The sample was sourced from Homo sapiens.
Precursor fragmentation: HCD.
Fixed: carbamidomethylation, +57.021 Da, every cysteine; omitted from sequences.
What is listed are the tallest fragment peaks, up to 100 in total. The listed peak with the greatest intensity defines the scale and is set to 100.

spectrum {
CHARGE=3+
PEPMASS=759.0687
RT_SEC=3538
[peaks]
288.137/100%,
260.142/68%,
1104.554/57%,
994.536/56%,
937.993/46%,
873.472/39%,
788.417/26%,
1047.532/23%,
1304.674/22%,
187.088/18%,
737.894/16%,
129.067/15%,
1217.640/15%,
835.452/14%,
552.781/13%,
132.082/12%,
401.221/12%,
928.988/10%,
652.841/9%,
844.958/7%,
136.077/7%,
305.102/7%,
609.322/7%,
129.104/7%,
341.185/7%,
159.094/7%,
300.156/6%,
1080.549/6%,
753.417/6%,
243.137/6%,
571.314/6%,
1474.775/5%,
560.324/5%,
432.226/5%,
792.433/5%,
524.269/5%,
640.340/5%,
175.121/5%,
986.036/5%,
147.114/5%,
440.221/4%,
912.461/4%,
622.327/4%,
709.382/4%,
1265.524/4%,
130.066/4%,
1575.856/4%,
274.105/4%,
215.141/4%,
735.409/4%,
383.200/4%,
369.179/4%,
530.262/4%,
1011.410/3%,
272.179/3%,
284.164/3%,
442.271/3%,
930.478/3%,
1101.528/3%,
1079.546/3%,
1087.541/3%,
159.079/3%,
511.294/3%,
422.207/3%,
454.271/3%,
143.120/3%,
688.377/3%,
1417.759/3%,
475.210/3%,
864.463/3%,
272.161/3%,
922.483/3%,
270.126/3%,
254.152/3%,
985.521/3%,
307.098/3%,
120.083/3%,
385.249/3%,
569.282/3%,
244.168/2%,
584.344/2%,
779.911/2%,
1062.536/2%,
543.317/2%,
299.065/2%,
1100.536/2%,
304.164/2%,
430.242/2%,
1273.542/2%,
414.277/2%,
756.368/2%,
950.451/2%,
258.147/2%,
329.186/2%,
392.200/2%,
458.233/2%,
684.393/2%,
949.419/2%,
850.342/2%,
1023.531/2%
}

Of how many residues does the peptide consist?
Peptide length = 21 residues.

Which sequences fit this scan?
TWIEGLTGLSIGPDFQKGLKD (fairly high)

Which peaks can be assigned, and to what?
ion	m/z
Imm-F	120.083
Imm-W	159.094
a_2	260.142
b_2-H2O	270.126
y_5-NH3++	272.161
b_2	288.137
internal IEG	300.156
b_3-H2O	383.200
b_3	401.221
y_9++	524.269
b_4	530.262
y_5-NH3	543.317
y_10++	552.781
b_5-H2O	569.282
y_11++	609.322
y_12++	652.841
y_13++	709.382
y_14++	737.894
y_15-NH3++	779.911
y_15++	788.417
y_7	835.452
y_16++	844.958
y_17-H2O++	864.463
y_17++	873.472
b_17++	922.483
y_18-H2O++	928.988
y_18++	937.993
y_19-H2O++	985.521
y_19-NH3++	986.036
y_19++	994.536
y_9	1047.532
y_10-NH3	1087.541
y_10	1104.554
y_11	1217.640
y_12	1304.674
y_13	1417.759
y_14	1474.775
y_15	1575.856

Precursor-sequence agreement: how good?
Theoretical m/z = 759.0705, thus error = -2.3 ppm.

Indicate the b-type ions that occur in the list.
b2, b3, b4 and b17.

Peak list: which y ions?
y7, y9, y10, y11, y12, y13, y14, y15, y16, y17, y18 and y19.